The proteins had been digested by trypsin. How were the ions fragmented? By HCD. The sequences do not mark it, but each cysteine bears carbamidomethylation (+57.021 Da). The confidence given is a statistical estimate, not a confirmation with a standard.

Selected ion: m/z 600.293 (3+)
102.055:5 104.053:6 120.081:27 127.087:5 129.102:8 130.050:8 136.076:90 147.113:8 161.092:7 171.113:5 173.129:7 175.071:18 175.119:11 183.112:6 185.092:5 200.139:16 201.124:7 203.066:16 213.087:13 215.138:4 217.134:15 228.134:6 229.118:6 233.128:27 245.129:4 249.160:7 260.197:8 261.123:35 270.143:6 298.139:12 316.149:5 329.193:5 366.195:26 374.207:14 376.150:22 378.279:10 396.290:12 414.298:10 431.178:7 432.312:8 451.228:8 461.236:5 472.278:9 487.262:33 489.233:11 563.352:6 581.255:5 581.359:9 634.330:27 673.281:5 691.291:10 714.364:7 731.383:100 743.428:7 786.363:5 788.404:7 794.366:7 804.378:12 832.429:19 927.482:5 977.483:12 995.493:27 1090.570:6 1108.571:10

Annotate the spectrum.
120.08 imm. F; 136.08 imm. Y; 173.13 int. SI-CO; 175.07 a2; 175.12 y1; 183.11 int. SI-H2O; 185.09 int. DP-CO; 201.12 int. SI; 203.07 b2; 213.09 int. DP; 217.13 int. PF-CO; 229.12 int. ID; 233.13 int. PY-CO; 245.13 int. PF; 261.12 int. PY; 298.14 b3-H2O; 316.15 b3; 329.19 y3; 366.20 y7++; 374.21 int. PYI; 376.15 int. DPY; 431.18 b4; 487.26 y5; 489.23 int. IDPY; 634.33 y6; 673.28 b6-H2O; 691.29 b6; 731.38 y7; 786.36 b7-H2O; 804.38 b7; 832.43 y8; 977.48 y9-H2O; 995.49 y9; 1090.57 y10-H2O; 1108.57 y10

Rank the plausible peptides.
DSIDPYIYTPFGTGPR
Probability: 99%
Runners-up: none

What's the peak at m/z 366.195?
The ion observed at m/z 366.195 is y7++. It represents the last 7 residues (PFGTGPR), charge 2+.

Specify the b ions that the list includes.
b2, b3, b4, b6 and b7.